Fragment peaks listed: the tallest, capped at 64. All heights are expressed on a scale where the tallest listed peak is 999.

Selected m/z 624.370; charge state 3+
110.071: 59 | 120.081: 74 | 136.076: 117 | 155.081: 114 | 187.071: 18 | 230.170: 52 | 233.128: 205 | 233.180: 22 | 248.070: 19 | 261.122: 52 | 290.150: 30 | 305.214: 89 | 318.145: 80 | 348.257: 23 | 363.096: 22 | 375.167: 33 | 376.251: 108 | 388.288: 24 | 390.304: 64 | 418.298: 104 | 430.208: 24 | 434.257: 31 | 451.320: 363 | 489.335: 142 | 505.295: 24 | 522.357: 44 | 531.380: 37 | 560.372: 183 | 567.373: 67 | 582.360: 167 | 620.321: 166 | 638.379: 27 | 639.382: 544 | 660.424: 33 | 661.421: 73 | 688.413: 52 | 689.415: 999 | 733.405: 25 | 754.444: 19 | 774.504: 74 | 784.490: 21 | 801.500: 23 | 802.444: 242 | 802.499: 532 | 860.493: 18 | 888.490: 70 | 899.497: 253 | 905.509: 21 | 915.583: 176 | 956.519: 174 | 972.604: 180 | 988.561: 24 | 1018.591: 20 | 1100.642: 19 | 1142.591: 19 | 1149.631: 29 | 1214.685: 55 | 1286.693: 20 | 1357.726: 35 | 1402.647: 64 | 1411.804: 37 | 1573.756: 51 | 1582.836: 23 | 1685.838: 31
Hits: {"[TMTpro]-ALAEILGPYGMK[TMTpro]": "99%"}
PTMs: a TMTpro tag on the N-terminus and a TMTpro tag on K12 | Molecular formula: C74[13C]14H145N15[15N]4O22S | Theoretical neutral mass: 1870.0883 Da | Protein: NCK associated protein 1 like (Nckap1l, A0ABK0L3V1) | Protein positions: 839-850 | Organism: Rattus norvegicus | Residues whose order the peaks leave open: none
Annotation: 451.32 [y1], 582.36 [y2], 639.38 [y3], 802.44 [y4], 899.50 [y5], 956.52 [y6], 376.25 [b1], 489.34 [b2], 560.37 [b3], 689.42 [b4], 802.50 [b5], 915.58 [b6], 972.60 [b7], 784.49 [b5-H2O], 348.26 [a1], 661.42 [a4], 774.50 [a5], 155.08 [internal GP], 233.13 [internal PY-CO], 261.12 [internal PY], 318.15 [internal GPY], 375.17 [internal GPYG], 136.08 [Y immonium], 305.21 [whole tag]

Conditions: Species: Rattus norvegicus. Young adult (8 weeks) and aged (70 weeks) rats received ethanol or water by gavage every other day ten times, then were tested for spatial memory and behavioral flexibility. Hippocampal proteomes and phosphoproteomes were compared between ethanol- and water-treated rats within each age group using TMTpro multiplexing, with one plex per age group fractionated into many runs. Recorded for this sample: material: hippocampus; time: young adult (8 weeks old at start); tmt mix: ethanol gavage and water gavage rats; fraction: 19. Enzymatic digestion was performed using trypsin. Which instrument? Q Exactive HF.